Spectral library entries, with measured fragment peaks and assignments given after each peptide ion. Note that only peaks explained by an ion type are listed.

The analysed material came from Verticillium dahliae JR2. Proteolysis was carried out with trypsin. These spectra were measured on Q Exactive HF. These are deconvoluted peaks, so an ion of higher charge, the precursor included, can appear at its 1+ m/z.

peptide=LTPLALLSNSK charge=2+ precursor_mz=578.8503
• 84.082;16 imm. K-17
• 86.097;81 imm. L/I
• 87.056;4 imm. N
• 129.103;24 y(1)-18
• 130.086;9 y(1)-17
• 147.113;17 y(1)
• 157.134;4 LA-28 internal
• 171.113;4 TP-28 internal
• 181.097;3 TP-18 internal
• 183.150;77 PL-28 internal
• 185.128;8 LA internal
• 187.144;40 a(2)
• 197.129;3 b(2)-18
• 199.109;3 TP internal
• 202.082;3 SN internal
• 211.144;40 PL internal
• 215.140;17 b(2)
• 234.145;5 y(2)
• 282.182;29 PLA internal
• 294.184;3 b(3)-18
• 348.187;11 y(3)
• 395.268;18 PLAL internal
• 435.222;28 y(4)
• 471.785;14 y(9)^2+
• 548.304;29 y(5)
• 661.390;31 y(6)
• 714.412;3 y(7)-18
• 732.430;100 y(7)
• 845.516;23 y(8)
• 942.561;39 y(9)
Conf.: 99%

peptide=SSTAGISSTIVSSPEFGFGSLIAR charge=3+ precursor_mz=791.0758
• 185.092;5 SP internal
• 199.108;7 PE-28 internal
• 201.124;5 IS internal
• 227.103;27 PE internal
• 246.157;6 y(2)
• 258.109;19 b(3)-18
• 276.120;4 b(3)
• 329.145;5 b(4)-18
• 371.191;5 VSSP internal
• 386.164;5 b(5)-18
• 389.204;4 ISST internal
• 404.176;5 b(5)
• 499.252;6 b(6)-18
• 517.261;7 b(6)
• 559.356;7 y(5)
• 616.379;47 y(6)
• 763.442;18 y(7)
• 820.467;80 y(8)
• 887.438;9 b(10)-18
• 967.534;79 y(9)
• 1096.567;15 y(10)
• 1193.629;100 y(11)
• 1280.647;9 y(12)
• 1367.688;31 y(13)
Conf.: 99%

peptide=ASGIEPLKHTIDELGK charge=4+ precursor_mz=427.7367
• 129.102;100 y(1)-18
• 130.087;32 y(1)-17
• 131.081;16 a(2)
• 147.112;16 y(1)
• 186.123;7 y(2)-18
• 204.134;71 y(2)
• 240.135;7 SGI-18 internal
• 258.144;13 SGI internal
• 317.218;25 y(3)
• 339.239;9 PLK internal
• 446.262;13 y(4)
• 561.288;14 y(5)
• 577.322;16 y(10)^2+
• 674.370;7 y(6)
• 681.368;9 y(12)-18^2+
• 775.418;15 y(7)
• 912.472;51 y(8)
Conf.: 99%